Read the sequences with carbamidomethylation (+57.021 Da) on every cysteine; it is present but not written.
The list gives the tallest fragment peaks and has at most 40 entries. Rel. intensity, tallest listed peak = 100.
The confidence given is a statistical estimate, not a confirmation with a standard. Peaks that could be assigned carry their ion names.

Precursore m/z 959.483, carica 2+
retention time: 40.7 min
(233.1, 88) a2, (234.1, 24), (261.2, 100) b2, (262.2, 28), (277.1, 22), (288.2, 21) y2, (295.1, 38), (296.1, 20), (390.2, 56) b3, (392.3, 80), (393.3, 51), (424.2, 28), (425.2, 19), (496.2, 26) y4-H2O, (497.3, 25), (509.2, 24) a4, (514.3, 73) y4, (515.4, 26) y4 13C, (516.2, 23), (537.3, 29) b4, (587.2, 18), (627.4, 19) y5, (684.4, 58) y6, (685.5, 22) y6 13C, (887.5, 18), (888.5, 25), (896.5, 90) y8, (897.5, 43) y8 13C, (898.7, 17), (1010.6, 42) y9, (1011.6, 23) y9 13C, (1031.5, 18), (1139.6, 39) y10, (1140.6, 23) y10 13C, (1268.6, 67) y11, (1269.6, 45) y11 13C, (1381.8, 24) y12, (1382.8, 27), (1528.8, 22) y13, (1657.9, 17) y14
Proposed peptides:
- IFEFIEENPDGLPEIR - 99%
Mods: none | Elemental formula: C88H132N20O28 | Theoretical neutral mass: 1916.9520 Da | Share of listed intensity explained: 67% | Bond coverage: 11 of 15

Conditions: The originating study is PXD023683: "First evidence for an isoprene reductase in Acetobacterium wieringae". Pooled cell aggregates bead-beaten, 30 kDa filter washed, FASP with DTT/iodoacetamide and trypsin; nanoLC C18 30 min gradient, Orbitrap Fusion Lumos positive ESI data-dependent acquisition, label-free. Experimental condition: organism: enrichment culture (Acetobacterium wieringae and Comamonas sp.); material: cells; medium: H2/bicarbonate minimal medium; treatment: isoprene; time: 10 days. The proteins underwent trypsin digestion. For these measurements the instrument was Orbitrap Fusion Lumos and fragmentation was done by HCD. Fragment m/z values are accurate only to about 0.5.